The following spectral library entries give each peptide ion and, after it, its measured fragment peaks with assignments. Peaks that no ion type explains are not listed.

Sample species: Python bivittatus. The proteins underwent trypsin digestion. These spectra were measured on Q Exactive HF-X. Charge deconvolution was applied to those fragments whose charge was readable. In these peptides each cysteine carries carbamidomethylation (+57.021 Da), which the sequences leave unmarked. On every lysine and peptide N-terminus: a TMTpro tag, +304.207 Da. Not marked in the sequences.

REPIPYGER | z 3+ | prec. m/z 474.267
112.0873/98 imm(R-NH3)
158.0925/114 y1-NH3
175.1190/530 y1
231.1613/184 b1^2
233.1283/99 int(PY-CO)
261.1232/55 int(PY)
305.2143/42 tag ion
318.1448/48 int(PYG)
344.1562/56 y3-NH3
344.2091/30 b3^2
361.1829/57 y3
447.1875/63 int(PYGE)
507.2195/45 y4-NH3
524.2467/124 y4
562.3629/287 a2
573.3315/427 b2-NH3
590.3581/153 b2
604.2720/149 y5-NH3
621.2985/817 y5
670.3843/41 b3-NH3
734.3829/35 y6
772.4990/287 a4
783.4680/49 b4-NH3
800.4943/151 b4
831.4361/542 y7
897.5479/36 b5
942.4658/67 y8-H2O
960.4769/182 y8
1032.6161/59 a6
1060.6101/45 b6
1117.6315/109 b7
1420.7852/1000 precursor
Reliability: almost certain

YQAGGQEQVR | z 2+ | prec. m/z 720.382
158.0925/25 y1-NH3
175.1191/89 y1
257.1608/12 y2-NH3
305.2138/24 tag ion
402.2462/46 y3
440.2831/30 a1
468.2778/73 b1
596.3368/37 b2
667.3745/39 b3
711.8711/17 precursor-NH3^2
716.3693/12 y6
724.3937/19 b4
773.3884/24 y7
781.4156/14 b5
844.4268/38 y8
909.4755/31 b6
955.4615/13 y9-NH3
972.4848/75 y9
1038.5194/43 b7
1166.5708/16 b8
1439.7552/1000 precursor
Reliability: almost certain